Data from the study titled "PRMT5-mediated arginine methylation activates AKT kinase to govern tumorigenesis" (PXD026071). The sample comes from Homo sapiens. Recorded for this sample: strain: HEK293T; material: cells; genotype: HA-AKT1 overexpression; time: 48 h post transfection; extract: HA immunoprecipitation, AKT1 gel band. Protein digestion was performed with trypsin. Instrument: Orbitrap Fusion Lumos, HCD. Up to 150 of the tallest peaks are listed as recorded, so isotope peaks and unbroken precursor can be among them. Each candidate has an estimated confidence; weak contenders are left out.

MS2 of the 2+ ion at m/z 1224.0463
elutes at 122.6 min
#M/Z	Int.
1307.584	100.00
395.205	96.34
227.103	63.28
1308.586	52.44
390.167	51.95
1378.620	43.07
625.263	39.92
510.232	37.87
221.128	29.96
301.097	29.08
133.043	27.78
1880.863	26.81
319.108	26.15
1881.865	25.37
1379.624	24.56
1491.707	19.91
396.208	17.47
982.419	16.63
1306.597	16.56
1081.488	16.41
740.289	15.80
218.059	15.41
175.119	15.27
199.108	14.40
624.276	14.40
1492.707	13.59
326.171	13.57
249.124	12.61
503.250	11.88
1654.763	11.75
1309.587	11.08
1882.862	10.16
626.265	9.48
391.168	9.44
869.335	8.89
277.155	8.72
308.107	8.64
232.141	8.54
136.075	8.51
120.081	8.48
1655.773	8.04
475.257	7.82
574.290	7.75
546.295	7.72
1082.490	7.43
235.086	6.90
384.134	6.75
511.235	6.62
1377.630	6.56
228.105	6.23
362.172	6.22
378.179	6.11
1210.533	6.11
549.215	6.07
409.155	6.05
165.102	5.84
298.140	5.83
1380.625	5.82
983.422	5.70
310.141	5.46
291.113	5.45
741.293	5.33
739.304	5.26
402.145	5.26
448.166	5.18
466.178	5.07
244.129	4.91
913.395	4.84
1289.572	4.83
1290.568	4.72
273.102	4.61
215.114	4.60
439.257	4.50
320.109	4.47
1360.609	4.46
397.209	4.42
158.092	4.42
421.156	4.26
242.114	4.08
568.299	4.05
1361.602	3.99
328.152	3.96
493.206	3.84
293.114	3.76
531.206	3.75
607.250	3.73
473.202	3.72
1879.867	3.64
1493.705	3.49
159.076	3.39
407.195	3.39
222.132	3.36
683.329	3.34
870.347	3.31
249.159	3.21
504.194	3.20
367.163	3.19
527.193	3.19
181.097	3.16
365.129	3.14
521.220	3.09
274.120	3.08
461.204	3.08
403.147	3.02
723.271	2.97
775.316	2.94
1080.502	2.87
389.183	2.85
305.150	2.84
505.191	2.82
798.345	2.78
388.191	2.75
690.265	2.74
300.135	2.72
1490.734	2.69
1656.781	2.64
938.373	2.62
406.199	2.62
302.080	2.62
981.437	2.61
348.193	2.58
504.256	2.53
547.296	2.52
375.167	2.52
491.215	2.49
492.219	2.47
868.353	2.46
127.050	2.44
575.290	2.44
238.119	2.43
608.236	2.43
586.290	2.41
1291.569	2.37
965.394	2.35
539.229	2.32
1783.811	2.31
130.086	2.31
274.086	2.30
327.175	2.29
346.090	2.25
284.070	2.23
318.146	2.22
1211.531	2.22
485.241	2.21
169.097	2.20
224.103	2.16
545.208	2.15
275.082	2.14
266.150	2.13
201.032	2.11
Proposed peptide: TFC(+57.02)GTPEYLAPEVLEDN(+0.98)DYGR [0.98]
Modifications: carbamidomethylation on C3 and deamidation on N17
Formula: C107H155N25O39S
Calculated mass: 2446.0635 Da
Intensity explained: 84%
Bond coverage: 19 of 20
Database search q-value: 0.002
Residues whose order the peaks leave open: T1-F2
Identified fragments: 120.081 = immonium F; 133.043 = immonium C(cam); 136.075 = immonium Y; 158.092 = y1-NH3; 159.076 = internal-GT; 169.097 = internal-AP; 175.119 = y1; 181.097 = internal-TP-H2O; 199.108 = internal-TP; 215.114 = y2-NH3; 218.059 = internal-C(+57.02)G; 221.128 = a2; 222.132 = a2 isotope; 227.103 = internal-PE; 228.105 = internal-PE isotope; 232.141 = y2; 249.124 = b2; 249.159 = internal-YL-CO; 277.155 = internal-YL; 293.114 = internal-EY; 298.140 = internal-APE; 301.097 = internal-C(+57.02)GT-H2O; 308.107 = internal-FC(+57.02); 310.141 = internal-TPE-H2O; 319.108 = internal-C(+57.02)GT; 320.109 = internal-C(+57.02)GT isotope; 326.171 = internal-PEV; 327.175 = internal-PEV isotope; 328.152 = internal-TPE; 346.090 = internal-DN(+0.98)D; 348.193 = internal-YLA; 365.129 = internal-FC(+57.02)G; 378.179 = y3-NH3; 388.191 = internal-EYL-H2O; 390.167 = internal-PEY; 391.168 = internal-PEY isotope; 395.205 = y3; 396.208 = y3 isotope; 397.209 = internal-APEV; 406.199 = internal-EYL; 409.155 = b3; 439.257 = internal-PEVL; 448.166 = b4-H2O; 466.178 = b4; 491.215 = internal-TPEY; 492.219 = y4-H2O; 493.206 = y4-NH3; 503.250 = internal-PEYL; 504.256 = internal-PEYL isotope; 510.232 = y4; 511.235 = y4 isotope; 549.215 = b5-H2O; 568.299 = internal-PEVLE; 574.290 = internal-PEYLA; 575.290 = internal-PEYLA isotope; 607.250 = y5-H2O; 608.236 = y5-NH3; 625.263 = y5; 626.265 = y5 isotope; 683.329 = internal-PEVLED; 723.271 = y6-NH3; 740.289 = y6; 741.293 = y6 isotope; 775.316 = b7-H2O; 869.335 = y7; 938.373 = b8-H2O; 965.394 = y8-NH3; 982.419 = y8; 983.422 = y8 isotope; 1081.488 = y9; 1082.490 = y9 isotope; 1210.533 = y10; 1211.531 = y10 isotope; 1289.572 = y11-H2O; 1290.568 = y11-H2O isotope; 1291.569 = y11-H2O 2nd isotope; 1307.584 = y11; 1308.586 = y11 isotope; 1309.587 = y11 2nd isotope; 1360.609 = y12-H2O; 1361.602 = y12-H2O isotope; 1378.620 = y12; 1379.624 = y12 isotope; 1380.625 = y12 2nd isotope; 1491.707 = y13; 1492.707 = y13 isotope; 1493.705 = y13 2nd isotope; 1654.763 = y14; 1655.773 = y14 isotope; 1656.781 = y14 2nd isotope; 1783.811 = y15; 1880.863 = y16; 1881.865 = y16 isotope; 1882.862 = y16 2nd isotope